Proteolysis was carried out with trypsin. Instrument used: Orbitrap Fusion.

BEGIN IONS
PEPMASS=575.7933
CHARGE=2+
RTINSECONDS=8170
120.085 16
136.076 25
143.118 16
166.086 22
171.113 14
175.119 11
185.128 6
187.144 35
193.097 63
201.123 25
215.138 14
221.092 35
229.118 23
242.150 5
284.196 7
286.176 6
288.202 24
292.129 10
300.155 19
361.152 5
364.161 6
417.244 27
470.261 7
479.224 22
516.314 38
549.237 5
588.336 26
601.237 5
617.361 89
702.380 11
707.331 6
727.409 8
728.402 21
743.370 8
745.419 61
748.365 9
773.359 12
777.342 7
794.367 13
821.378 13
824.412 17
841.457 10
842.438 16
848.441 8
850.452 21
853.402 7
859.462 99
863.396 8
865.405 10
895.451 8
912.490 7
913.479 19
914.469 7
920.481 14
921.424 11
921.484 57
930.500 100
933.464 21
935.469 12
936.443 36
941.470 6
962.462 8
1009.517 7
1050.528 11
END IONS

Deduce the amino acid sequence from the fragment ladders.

The neutral mass calculated from the precursor m/z 575.7933 and charge 2+ is 1149.572 Da.

y series, reading in from the C-terminus, initial value water plus a proton (19.018):
y1 175.119: +156.101 = R
y2 288.202: +113.083 = L/I
y3 417.244: +129.042 = E
y4 516.314: +99.070 = V
y5 617.361: +101.047 = T
y6 745.419: +128.058 = Q
y7 859.462: +114.043 = N
y8 930.500: +71.038 = A
Taking the last y ion from MH+ leaves 220.08 = a gap (could be G + Y, in either order)

b ladder as read from the N-terminus, with a proton (1.007) as the base:
b2 221.092: +220.085 = a gap (could be G + Y, in either order)
b3 292.129: +71.037 = A
b ion 863.396: +571.267 = a stretch that the mass alone does not identify
Taking water and the last b ion from MH+ leaves 269.17 = a gap (could be L/I + R, in either order)

Putting the steps together: <gap 220.085>ANQTVELR. This is not a full sequence. L stands for leucine or isoleucine, which have the same mass.

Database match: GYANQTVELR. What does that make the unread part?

GY accounts for the 220.085 gap (calc. 220.085).
Total: 1149.578 Da calculated, 1149.572 Da from the precursor.

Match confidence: probable, 90%
Annotation:
mz,ion
136.076,imm Y
175.119,y1
193.097,a2
201.123,int TV
221.092,b2
229.118,int VE
288.202,y2
292.129,b3
417.244,y3
516.314,y4
617.361,y5
727.409,y6-H2O
745.419,y6
841.457,y7-H2O
842.438,y7-NH3
859.462,y7
863.396,b8
912.490,y8-H2O
913.479,y8-NH3
930.500,y8